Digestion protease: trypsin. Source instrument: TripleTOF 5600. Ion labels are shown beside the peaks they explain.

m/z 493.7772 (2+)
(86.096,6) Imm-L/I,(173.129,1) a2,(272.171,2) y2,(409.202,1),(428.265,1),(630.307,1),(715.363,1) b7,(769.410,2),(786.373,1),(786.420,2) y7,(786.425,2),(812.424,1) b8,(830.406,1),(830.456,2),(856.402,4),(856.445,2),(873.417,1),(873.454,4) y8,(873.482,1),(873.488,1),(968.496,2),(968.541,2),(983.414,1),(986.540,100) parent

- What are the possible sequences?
  ISGTAERPR
Reliability: 99%

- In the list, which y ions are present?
  y2, y7 and y8.

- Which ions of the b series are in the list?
  b7 and b8.